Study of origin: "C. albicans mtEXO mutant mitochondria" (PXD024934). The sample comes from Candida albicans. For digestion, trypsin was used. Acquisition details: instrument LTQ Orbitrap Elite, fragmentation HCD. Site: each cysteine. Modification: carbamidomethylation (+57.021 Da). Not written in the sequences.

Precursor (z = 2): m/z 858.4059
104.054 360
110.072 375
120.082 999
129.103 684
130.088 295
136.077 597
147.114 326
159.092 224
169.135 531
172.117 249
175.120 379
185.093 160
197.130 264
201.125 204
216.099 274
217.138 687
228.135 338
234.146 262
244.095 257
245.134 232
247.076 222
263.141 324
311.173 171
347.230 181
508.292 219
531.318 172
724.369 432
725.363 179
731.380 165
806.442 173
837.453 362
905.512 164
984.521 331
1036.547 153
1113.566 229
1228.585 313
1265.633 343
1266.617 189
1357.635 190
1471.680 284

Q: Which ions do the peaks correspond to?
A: {"immonium M": 104.054, "immonium F": 120.082, "immonium Y": 136.077, "y1": 175.120, "internal LS": 201.125, "internal NE-CO": 216.099, "a2": 217.138, "internal LN": 228.135, "internal NE": 244.095, "b2": 245.134, "y4": 508.292, "y6": 724.369, "y7": 837.453, "y8": 984.521, "y9": 1113.566, "y10": 1228.585, "y11": 1357.635, "y12": 1471.680}

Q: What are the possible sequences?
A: MLNEDEFLSEYGIR
Probability: 0.99